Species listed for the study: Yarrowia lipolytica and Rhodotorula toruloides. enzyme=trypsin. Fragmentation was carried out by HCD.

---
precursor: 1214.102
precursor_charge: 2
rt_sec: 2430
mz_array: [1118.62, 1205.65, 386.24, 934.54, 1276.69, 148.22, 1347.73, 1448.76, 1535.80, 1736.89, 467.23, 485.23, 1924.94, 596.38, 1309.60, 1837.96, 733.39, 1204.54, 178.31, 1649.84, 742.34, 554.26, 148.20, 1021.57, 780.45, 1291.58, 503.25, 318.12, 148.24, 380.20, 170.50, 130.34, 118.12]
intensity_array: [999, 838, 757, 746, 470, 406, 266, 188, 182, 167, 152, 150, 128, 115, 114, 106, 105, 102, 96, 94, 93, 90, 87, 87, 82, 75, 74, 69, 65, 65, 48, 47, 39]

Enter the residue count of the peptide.
The peptide has 27 residues.

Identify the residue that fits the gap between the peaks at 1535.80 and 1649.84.
Gap: 114.04 | Match: asparagine (N) | Residue mass: 114.04

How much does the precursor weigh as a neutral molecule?
Result 2426.189 Da; calc: (m/z − 1.00728) × 2.

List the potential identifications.
TSTAAASTSNSTAASPSPGPSPIPAAK 0.99

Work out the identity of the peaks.
y4 = 386.24, b6-H2O = 485.23, b6 = 503.25, y6 = 596.38, y8 = 780.45, y10 = 934.54, y11 = 1021.57, y12 = 1118.62, b14-H2O = 1204.54, y13 = 1205.65, y14 = 1276.69, b15-H2O = 1291.58, b15 = 1309.60, y15 = 1347.73, y16 = 1448.76, y17 = 1535.80, y18 = 1649.84, y19 = 1736.89, y20 = 1837.96, y21 = 1924.94